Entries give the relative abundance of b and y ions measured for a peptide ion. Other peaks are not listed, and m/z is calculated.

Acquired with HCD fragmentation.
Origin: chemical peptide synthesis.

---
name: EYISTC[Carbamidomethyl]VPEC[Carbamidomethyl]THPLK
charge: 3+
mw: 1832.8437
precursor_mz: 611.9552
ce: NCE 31
mz: [147.113,260.197,293.113,357.250,406.197,491.245,493.229,494.309,540.779,595.356,620.794,671.318,714.834,755.387,853.376,884.429,981.482,1080.551,1240.581]
intensity: [6,1,12,12,1,32,1,3,4,3,2,2,5,9,3,7,100,9,2]
annotation: ["y1","y2","b2","y3","b3","y8++","b4","y4","y9++","y5","y10++","y11++","y12++","y6","b7","y7","y8","y9","y10"]

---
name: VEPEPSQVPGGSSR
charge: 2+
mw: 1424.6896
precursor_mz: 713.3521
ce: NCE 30
mz: [175.119,229.118,326.171,394.206,455.214,486.249,550.770,560.279,599.297,659.347,663.818,787.406,866.425,874.438,971.490,1100.533,1197.586]
intensity: [2,14,2,2,2,64,3,37,100,5,2,3,3,4,57,3,15]
annotation: ["y1","b2","b3","y8++","b4","y10++","y11++","y6","y12++","y7","y13++","y8","b8","y9","y10","y11","y12"]

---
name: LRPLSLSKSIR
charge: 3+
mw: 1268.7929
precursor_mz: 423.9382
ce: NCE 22
mz: [175.119,188.121,252.169,270.192,284.184,288.203,295.685,340.726,352.227,375.235,384.242,395.743,448.290,480.329,491.806,500.811,503.330,548.348,567.361,590.362,680.445,703.446,767.477,790.478]
intensity: [13,1,24,15,15,8,68,11,22,100,17,9,7,12,9,33,42,2,57,66,37,5,26,2]
annotation: ["y1","y3++","y4++","b2","b5++","y2","y5++","b6++","y6++","y3","b7++","y7++","b8++","b4","b9++","y9++","y4","b10++","b5","y5","b6","y6","b7","y7"]

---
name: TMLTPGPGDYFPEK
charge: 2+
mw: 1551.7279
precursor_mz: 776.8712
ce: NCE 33
mz: [147.113,233.095,276.155,346.180,373.208,428.198,447.227,476.724,505.235,520.277,553.761,604.285,683.340,798.367,855.388,952.441,1009.463,1106.515,1180.534,1207.563,1320.647]
intensity: [10,91,4,34,38,1,18,14,3,13,38,9,15,2,3,18,21,100,1,11,4]
annotation: ["y1","b2","y2","b3","y3","y7++","b4","y8++","y9++","y4","y10++","y11++","y5","y6","y7","y8","y9","y10","b11","y11","y12"]

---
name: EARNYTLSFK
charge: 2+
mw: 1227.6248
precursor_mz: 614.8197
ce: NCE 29
mz: [147.113,294.181,357.188,368.175,381.213,424.717,468.233,471.231,494.297,550.298,595.345,634.294,735.342,758.408,848.426,872.451,935.458,1082.526]
intensity: [79,70,8,2,62,2,8,2,15,75,11,7,30,6,60,8,100,65]
annotation: ["y1","y2","b3","b6++","y3","b7++","b8++","b4","y4","y9++","y5","b5","b6","y6","b7","y7","b8","b9"]

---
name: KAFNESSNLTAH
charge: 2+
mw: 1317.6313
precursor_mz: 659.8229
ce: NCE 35
mz: [156.077,200.139,227.114,328.162,339.166,347.208,365.180,439.704,441.246,461.251,486.723,496.246,546.770,555.289,590.293,595.775,642.321,677.325,729.353,764.357,858.395,878.400,972.438,991.484,1092.532,1119.506,1163.569,1190.544]
intensity: [100,7,34,16,1,7,1,1,4,1,1,1,1,3,3,1,5,2,8,2,4,6,5,3,2,5,3,2]
annotation: ["y1","b2","y2","y3","b6++","b3","y7++","b8++","y4","b4","y9++","b9++","b10++","y5","b5","y11++","y6","b6","y7","b7","y8","b8","y9","b9","b10","y10","b11","y11"]

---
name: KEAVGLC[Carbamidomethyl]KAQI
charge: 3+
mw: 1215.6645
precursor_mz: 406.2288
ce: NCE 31
mz: [132.102,258.145,329.182,428.250,485.272,598.356,619.323,758.387]
intensity: [62,20,48,29,100,38,50,19]
annotation: ["y1","b2","b3","b4","b5","b6","y5","b7"]